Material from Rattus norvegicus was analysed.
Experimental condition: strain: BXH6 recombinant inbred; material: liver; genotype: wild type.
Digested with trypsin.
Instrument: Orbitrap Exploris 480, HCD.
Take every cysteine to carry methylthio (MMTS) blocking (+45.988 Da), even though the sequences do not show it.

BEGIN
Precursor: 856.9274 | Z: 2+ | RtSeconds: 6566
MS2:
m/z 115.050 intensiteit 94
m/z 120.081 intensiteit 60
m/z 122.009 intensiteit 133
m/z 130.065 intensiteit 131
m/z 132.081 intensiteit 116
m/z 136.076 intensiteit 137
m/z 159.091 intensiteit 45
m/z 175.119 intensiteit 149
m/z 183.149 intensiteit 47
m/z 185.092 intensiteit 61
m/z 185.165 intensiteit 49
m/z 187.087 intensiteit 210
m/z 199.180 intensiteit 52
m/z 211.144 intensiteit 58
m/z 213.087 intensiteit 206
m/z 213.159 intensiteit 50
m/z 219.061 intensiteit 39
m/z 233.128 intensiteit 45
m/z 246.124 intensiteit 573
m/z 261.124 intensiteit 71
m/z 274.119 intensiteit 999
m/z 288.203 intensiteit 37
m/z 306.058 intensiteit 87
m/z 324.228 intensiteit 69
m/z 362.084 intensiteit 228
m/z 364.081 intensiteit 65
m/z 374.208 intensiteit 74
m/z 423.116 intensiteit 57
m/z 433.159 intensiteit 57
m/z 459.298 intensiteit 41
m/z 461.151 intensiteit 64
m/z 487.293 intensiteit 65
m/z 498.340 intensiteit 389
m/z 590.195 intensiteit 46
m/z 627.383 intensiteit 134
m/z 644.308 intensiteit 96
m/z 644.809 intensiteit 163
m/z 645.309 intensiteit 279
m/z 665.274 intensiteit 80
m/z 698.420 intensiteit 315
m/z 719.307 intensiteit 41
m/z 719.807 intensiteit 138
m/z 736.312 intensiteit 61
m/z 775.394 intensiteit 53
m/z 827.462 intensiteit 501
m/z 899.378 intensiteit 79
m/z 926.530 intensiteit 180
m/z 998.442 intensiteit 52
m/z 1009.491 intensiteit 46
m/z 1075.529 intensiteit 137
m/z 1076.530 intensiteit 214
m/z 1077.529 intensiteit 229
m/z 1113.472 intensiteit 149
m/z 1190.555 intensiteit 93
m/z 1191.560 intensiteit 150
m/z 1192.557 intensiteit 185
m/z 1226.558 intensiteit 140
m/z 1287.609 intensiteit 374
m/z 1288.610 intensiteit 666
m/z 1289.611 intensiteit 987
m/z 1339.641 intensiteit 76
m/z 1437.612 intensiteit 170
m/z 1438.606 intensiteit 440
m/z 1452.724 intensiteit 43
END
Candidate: YPLLIDVYAGPCSQK (very likely)
PTMs: only the fixed ones; Theoretical neutral mass: 1711.8314 Da; Error: +5.2 ppm; Share of listed intensity explained: 11%; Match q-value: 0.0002; Source protein: Dipeptidyl peptidase 4 (Dpp4, P14740); Protein's organism: Rattus norvegicus; Measured neutral mass: 1711.840 Da
Peaks accounted for: 136.076 = Imm-Y, 233.128 = a2, 261.124 = b2, 374.208 = b3, 459.298 = a4, 487.293 = b4, 665.274 = y6, 736.312 = y7, 775.394 = y14++, 899.378 = y8, 998.442 = y9, 1113.472 = y10, 1226.558 = y11, 1339.641 = y12, 1452.724 = y13